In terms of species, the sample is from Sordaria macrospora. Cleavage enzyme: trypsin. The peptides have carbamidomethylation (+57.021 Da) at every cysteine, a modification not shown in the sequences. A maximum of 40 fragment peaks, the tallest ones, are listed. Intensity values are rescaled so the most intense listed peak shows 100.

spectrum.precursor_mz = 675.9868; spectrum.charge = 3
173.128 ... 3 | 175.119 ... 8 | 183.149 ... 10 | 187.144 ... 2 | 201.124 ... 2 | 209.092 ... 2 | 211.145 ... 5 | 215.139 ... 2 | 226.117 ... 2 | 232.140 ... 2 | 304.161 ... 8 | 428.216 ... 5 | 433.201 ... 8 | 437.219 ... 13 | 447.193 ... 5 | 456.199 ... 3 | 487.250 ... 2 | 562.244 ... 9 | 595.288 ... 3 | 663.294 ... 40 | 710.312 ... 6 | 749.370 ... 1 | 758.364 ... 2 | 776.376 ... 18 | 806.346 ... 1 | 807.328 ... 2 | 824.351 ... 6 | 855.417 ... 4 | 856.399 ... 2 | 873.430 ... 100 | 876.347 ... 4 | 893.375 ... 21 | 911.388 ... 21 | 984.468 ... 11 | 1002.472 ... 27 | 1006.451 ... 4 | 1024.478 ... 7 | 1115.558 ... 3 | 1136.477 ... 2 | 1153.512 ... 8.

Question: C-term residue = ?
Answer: The residue is arginine (R).

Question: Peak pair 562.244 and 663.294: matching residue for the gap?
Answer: A difference of 101.050 is observed; it matches threonine (T), residue mass 101.048.

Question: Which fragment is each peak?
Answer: 173.128 -> int(SI-CO) | 175.119 -> y1 | 183.149 -> int(PL-CO) | 187.144 -> int(LT-CO) | 201.124 -> int(SI) | 211.145 -> int(PL) | 215.139 -> int(LT) | 226.117 -> b2-H2O | 304.161 -> y2 | 428.216 -> y7-H2O^2+ | 433.201 -> y3 | 437.219 -> y7^2+ | 447.193 -> b8-H2O^2+ | 456.199 -> b8^2+ | 562.244 -> y4 | 595.288 -> b5 | 663.294 -> y5 | 710.312 -> b6 | 758.364 -> y6-H2O | 776.376 -> y6 | 806.346 -> b7-H2O | 807.328 -> b7-NH3 | 824.351 -> b7 | 855.417 -> y7-H2O | 856.399 -> y7-NH3 | 873.430 -> y7 | 893.375 -> b8-H2O | 911.388 -> b8 | 984.468 -> y8-H2O | 1002.472 -> y8 | 1024.478 -> b9 | 1115.558 -> y9 | 1136.477 -> b10-NH3 | 1153.512 -> b10

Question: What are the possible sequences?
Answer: DKGFFDNSIEPLTEEER
Confidence: high

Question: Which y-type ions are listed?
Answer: y1, y2, y3, y4, y5, y6, y7, y8 and y9.